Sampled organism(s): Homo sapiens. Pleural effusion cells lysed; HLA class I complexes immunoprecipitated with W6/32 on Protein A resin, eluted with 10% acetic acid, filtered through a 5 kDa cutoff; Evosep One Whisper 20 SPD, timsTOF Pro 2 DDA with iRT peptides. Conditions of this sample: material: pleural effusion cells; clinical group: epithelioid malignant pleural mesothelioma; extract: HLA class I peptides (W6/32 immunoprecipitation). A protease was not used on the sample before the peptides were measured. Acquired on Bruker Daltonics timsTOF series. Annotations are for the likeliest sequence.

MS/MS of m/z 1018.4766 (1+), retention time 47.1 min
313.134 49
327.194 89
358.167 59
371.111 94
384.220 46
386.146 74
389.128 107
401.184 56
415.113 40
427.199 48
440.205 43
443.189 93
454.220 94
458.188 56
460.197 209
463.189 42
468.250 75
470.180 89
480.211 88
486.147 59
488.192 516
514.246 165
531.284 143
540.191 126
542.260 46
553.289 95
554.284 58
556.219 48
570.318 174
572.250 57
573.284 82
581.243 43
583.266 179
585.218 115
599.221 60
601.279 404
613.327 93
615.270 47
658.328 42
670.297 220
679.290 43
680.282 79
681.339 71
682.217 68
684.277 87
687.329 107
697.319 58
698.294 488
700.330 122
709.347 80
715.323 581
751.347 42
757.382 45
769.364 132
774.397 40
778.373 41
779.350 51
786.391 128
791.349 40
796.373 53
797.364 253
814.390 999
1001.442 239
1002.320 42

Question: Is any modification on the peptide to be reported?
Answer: No, none.

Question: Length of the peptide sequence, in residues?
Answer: Its length is 9 residues.

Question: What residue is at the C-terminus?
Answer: Residue: tryptophan (W).

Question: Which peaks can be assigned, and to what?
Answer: b4-H2O (371.111), internal-GVLN (384.220), b4 (389.128), a5 (460.197), b5-H2O (470.180), b5 (488.192), y4 (531.284), a6 (573.284), b6-H2O (583.266), b6 (601.279), y5-NH3 (613.327), a7 (687.329), b7-H2O (697.319), b7-NH3 (698.294), b7 (715.323), y7-NH3 (757.382), y7 (774.397), a8 (786.391), b8-H2O (796.373), b8-NH3 (797.364), b8 (814.390), parent-NH3 (1001.442)

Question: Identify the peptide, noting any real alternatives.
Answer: DESGVLNVW
Est. probability: 99%
Could also be: none in contention

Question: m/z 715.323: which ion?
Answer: The ion b7 gives the peak at m/z 715.323; it corresponds to the first 7 residues (DESGVLN), charge 1+.